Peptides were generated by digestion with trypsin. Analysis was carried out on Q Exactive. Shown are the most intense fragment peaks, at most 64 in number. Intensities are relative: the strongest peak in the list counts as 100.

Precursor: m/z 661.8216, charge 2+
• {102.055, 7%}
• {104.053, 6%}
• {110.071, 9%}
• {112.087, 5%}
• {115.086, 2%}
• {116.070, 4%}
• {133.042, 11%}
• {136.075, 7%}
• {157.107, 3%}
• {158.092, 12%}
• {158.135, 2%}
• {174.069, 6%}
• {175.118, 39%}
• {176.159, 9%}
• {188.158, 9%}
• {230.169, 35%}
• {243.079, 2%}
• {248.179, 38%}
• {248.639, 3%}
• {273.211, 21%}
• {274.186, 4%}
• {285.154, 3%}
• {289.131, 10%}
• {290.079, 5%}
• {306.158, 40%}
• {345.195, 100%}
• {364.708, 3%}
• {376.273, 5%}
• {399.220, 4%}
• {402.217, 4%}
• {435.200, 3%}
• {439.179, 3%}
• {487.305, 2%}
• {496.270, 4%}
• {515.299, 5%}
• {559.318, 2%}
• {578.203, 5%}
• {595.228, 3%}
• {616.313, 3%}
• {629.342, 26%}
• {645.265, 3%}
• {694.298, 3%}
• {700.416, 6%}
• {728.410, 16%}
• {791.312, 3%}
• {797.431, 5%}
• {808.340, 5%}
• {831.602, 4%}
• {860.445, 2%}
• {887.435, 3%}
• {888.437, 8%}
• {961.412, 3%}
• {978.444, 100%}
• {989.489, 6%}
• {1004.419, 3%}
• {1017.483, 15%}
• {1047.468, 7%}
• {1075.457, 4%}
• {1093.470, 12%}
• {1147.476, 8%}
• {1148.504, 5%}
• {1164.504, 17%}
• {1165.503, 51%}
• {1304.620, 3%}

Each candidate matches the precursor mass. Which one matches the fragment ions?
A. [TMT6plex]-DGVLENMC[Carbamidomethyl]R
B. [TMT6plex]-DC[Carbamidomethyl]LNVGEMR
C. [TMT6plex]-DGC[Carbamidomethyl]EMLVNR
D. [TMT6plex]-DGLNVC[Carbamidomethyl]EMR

D, sequence [TMT6plex]-DGLNVC[Carbamidomethyl]EMR.

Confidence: confident
Marked peaks: b(1) (345.20) | y(8) (978.44) | y(2) (306.16) | y(1) (175.12) | intact tag (230.17) | b(4) (629.34) | b(5) (728.41) | b(7) (1017.48) | y(1)-NH3 (158.09) | immonium C(cam) (133.04) | y(2)-NH3 (289.13) | b(6) (888.44) | immonium E (102.06) | a(7) (989.49) | immonium M (104.05) | a(5) (700.42) | b(3) (515.30) | immonium R-NH3 (112.09) | int C[Carbamidomethyl]E (290.08) | y(4)-NH3 (578.20) | y(6) (808.34) | b(2) (402.22) | y(1)-H2O (157.11) | y(3) (435.20) | y(8)-NH3 (961.41) | int GLN (285.15) | y(4) (595.23) | y(5) (694.30) | y(6)-NH3 (791.31) | a(3) (487.31) | a(6) (860.45)